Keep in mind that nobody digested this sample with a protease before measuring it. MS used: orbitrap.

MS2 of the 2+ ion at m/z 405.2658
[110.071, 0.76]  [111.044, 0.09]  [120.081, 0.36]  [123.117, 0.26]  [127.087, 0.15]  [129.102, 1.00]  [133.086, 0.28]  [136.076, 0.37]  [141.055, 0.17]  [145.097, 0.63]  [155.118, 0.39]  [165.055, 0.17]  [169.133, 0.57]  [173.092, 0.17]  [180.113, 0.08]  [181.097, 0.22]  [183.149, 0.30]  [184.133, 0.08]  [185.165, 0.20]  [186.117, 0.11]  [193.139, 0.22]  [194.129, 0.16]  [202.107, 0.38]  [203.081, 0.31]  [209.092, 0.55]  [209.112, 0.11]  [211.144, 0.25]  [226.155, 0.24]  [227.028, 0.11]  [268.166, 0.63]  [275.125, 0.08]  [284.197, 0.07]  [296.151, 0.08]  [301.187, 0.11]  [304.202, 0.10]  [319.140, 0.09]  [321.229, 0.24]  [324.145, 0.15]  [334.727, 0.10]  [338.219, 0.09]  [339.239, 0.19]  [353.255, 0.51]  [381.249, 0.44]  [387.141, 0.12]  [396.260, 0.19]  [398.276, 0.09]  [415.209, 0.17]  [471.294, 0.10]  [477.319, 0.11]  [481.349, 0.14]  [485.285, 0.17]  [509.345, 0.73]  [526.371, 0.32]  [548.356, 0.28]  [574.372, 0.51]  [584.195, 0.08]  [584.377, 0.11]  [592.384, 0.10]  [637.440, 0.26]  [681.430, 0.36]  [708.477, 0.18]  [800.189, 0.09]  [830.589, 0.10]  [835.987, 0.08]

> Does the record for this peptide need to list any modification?
No, none to report.

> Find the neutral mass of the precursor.
808.517 Da, found by subtracting 1.00728 from the m/z and multiplying the difference by 2.

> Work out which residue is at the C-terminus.
The residue is proline (P).

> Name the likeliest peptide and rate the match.
KPLGLKGP, probability 99%

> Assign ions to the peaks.
y2+ = 173.09 | b2+ = 226.16 | y3+ = 301.19 | b3-H2O+ = 321.23 | b3+ = 339.24 | b4+ = 396.26 | y5+ = 471.29 | a5+ = 481.35 | b5+ = 509.35 | y6+ = 584.38 | b6+ = 637.44 | y7+ = 681.43

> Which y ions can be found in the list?
y2, y3, y5, y6 and y7.

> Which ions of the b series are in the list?
b2, b3, b4, b5 and b6.

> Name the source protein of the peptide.
Protein FAM83G (FAM83G, A6ND36), residues 372 to 379.